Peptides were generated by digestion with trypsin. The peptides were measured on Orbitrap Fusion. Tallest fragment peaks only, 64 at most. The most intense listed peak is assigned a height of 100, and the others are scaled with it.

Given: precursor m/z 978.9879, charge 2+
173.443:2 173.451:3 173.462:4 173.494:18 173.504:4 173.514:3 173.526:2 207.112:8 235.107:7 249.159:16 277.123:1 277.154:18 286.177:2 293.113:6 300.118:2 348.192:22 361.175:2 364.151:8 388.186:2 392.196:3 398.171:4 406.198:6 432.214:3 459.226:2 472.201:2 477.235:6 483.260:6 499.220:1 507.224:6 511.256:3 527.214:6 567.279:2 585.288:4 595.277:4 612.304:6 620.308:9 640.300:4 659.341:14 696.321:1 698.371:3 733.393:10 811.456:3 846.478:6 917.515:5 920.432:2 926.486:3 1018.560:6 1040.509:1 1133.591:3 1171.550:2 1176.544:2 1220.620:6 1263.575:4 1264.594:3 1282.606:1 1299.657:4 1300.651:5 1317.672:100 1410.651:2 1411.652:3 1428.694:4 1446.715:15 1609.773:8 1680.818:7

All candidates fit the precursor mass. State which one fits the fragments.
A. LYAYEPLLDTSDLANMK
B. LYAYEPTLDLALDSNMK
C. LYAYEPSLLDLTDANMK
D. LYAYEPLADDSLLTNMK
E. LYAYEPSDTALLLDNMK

Option: E; peptide: LYAYEPSDTALLLDNMK. For the b and y ions, the match counts are 11 for A, 11 for B, 12 for C, 11 for D and 18 for E.

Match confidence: 0.99
Fragment ions:
int(YA-28)	207.112
int(YA)	235.107
a2	249.159
b2	277.154
int(TAL)	286.177
int(YE)	293.113
int(PSD)	300.118
b3	348.192
int(AYE)	364.151
y3	392.196
int(YAY)	398.171
int(PSDTA)	472.201
a4	483.260
y4	507.224
b4	511.256
int(YAYE)	527.214
int(PSDTAL)	585.288
a5	612.304
y5	620.308
b5	640.300
y12^2	659.341
y6	733.393
y7	846.478
y8	917.515
y9	1018.560
y10	1133.591
y11	1220.620
y12-18	1299.657
y12-17	1300.651
y12	1317.672
y13-18	1428.694
y13	1446.715
y14	1609.773
y15	1680.818